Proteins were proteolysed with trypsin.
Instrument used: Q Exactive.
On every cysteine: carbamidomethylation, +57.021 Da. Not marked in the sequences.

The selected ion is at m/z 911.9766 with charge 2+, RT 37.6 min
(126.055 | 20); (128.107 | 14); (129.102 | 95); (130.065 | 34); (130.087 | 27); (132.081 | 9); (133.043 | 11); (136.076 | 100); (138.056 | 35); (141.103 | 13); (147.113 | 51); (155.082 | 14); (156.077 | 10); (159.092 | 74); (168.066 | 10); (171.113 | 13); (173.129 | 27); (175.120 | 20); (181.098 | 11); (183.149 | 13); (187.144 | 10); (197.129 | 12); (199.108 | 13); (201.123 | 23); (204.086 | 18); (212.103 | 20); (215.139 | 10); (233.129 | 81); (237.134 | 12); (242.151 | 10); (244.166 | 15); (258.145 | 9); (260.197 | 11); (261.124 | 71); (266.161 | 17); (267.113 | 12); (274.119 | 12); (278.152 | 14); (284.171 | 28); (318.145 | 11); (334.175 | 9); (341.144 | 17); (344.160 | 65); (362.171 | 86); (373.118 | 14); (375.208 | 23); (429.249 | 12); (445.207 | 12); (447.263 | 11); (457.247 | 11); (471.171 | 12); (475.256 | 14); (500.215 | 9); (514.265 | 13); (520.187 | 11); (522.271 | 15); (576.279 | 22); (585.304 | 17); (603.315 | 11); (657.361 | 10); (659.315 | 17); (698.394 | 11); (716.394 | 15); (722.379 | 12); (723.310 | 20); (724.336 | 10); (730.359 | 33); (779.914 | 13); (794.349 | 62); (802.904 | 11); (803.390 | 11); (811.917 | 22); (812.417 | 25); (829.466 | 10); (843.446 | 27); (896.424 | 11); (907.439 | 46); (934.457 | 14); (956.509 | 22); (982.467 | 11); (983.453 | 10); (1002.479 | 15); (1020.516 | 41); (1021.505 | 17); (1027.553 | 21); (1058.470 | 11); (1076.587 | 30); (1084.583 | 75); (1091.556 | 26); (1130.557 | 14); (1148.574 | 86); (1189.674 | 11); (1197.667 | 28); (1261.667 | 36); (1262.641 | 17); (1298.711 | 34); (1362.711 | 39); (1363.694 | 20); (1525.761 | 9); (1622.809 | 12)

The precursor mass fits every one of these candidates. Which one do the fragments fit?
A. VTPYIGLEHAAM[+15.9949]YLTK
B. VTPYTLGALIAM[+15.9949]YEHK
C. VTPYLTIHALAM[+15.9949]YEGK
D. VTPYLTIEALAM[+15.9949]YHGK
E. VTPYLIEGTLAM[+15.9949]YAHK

Result: B, VTPYTLGALIAM[+15.9949]YEHK. b and y ion matches: 6 for A, 15 for B, 7 for C, 7 for D and 7 for E.

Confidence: 0.99
Matched peaks: 147.113 (y1), 284.171 (y2), 576.279 (y4), 723.310 (y5), 794.349 (y6), 907.439 (y7), 1020.516 (y8), 1091.556 (y9), 1148.574 (y10), 1261.667 (y11), 1362.711 (y12), 1525.761 (y13), 1622.809 (y14), 811.917 (y14²⁺), 201.123 (b2), 129.102 (y1-H2O), 130.087 (y1-NH3), 266.161 (y2-H2O), 659.315 (y5-CH4SO), 1027.553 (y9-CH4SO), 1084.583 (y10-CH4SO), 1130.557 (y10-H2O), 1197.667 (y11-CH4SO), 1298.711 (y12-CH4SO), 779.914 (y14-CH4SO²⁺), 802.904 (y14-H2O²⁺), 657.361 (b6-H2O), 173.129 (a2), 242.151 (internal LGA), 344.160 (internal TPY-H2O), 362.171 (internal TPY), 475.256 (internal PYTL), 603.315 (internal PYTLGA), 136.076 (Imm-Y), 812.417 (y14²⁺ M+1)